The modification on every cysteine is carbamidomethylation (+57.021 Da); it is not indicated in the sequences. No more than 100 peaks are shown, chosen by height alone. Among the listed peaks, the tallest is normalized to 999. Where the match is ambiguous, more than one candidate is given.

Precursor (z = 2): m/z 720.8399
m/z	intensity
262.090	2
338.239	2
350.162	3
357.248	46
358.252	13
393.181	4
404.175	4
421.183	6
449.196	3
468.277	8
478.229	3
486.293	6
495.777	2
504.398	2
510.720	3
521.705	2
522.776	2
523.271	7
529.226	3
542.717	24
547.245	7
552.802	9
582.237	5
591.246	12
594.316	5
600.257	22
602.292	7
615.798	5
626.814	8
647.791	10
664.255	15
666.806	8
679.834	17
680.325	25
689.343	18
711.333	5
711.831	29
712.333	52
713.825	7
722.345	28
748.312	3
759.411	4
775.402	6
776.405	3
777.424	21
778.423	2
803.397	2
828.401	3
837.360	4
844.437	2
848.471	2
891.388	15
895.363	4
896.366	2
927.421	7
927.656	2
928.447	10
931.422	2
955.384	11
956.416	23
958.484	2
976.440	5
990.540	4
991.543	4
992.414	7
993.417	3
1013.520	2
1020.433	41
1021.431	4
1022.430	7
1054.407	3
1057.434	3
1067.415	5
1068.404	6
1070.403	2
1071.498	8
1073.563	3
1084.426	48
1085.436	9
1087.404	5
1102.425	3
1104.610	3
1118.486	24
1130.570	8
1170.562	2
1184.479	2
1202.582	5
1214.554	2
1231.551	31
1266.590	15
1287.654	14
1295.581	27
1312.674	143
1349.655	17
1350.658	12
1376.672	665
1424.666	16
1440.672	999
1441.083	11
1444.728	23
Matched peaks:
357.25,y3
486.29,y4
777.42,y7
990.54,y9
495.78,y9²⁺
552.80,y10²⁺
664.26,b5
955.38,b8
1084.43,b9
542.72,b9²⁺
591.25,b10²⁺
647.79,b11²⁺
468.28,y4-H2O
759.41,y7-H2O
600.26,b5-CH4SO
891.39,b8-CH4SO
1020.43,b9-CH4SO
582.24,b10-H2O²⁺
711.83,prec-H2O²⁺
712.33,prec-NH3²⁺
1440.67,prec
358.25,y3 M+1
778.42,y7 M+1
991.54,y9 M+1
1021.43,b9-CH4SO M+1
1085.44,b9 M+1
Peptide call: (+42.01)-M(+15.99)M(+15.99)NGRPGHEPLK (prob. 90%)
Modifications: acetylation on the N-terminus, oxidation on M1 and oxidation on M2 | Bonds covered: 7 of 11 | Protein match: NADH dehydrogenase [ubiquinone] 1 subunit C2 (Ndufc2, Q9CQ54) | Organism: Mus musculus | Observed mass: 1439.665 Da | Order not fixed by the main ion series: M1-M2, G4-R5, P6-H8

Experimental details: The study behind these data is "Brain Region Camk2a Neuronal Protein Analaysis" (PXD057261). The sample comes from Mus musculus. Sample conditions: extract: BONCAT-labelled protein enrichment (DBCO beads). The proteins were cleaved with trypsin. Measurements were performed with timsTOF Pro as the instrument.